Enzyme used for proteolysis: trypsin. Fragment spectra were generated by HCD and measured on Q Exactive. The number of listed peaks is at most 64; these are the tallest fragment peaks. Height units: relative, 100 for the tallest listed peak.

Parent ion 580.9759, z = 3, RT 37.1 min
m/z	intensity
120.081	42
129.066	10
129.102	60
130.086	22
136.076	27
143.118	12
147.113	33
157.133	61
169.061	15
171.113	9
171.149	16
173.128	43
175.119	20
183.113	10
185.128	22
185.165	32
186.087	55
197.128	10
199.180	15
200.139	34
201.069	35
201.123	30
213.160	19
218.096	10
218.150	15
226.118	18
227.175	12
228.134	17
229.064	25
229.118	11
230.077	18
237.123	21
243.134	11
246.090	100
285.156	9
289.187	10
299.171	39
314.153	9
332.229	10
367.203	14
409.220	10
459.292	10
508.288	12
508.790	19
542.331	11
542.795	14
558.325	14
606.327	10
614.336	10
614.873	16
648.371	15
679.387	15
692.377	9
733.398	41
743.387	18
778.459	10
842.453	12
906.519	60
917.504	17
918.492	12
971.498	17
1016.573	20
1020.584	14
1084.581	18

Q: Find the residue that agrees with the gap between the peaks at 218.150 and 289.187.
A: A gap of 71.037 fits alanine (A), residue mass 71.037.

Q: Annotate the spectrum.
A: {"y1 +K": 147.113, "y2 +A": 218.150, "y3 +A": 289.187, "y5 +GL": 459.292, "y6 +M(ox)": 606.327, "y7 +H": 743.387, "y8 +V": 842.453, "y9 +E": 971.498, "y10 +L": 1084.581, "y10^2+": 542.795, "b2 +MN": 246.090, "y1-18": 129.102, "y1-17": 130.086, "y2-18": 200.139, "y2-17": 201.123, "y6-64": 542.331, "y7-64": 679.387, "y8-64": 778.459, "y10-64": 1020.584, "b2-17": 229.064, "a2": 218.096, "internal-NIG": 285.156, "internal-IGQ": 299.171}

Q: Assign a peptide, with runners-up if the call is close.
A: MNIGQILEVHM(ox)GLAAK
Match confidence: 0.99

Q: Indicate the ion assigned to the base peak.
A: m/z 246.090 is labelled b2, which refers to the first 2 residues (MN), charge 1+.

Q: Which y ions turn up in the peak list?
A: y1, y2, y3, y5, y6, y7, y8, y9 and y10.

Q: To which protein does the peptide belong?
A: DNA-directed RNA polymerase subunit beta (rpoB, B6ENR3), residues 1107 to 1122.

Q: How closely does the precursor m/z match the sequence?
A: The m/z should be 580.9760 in theory, so the error is -0.2 ppm.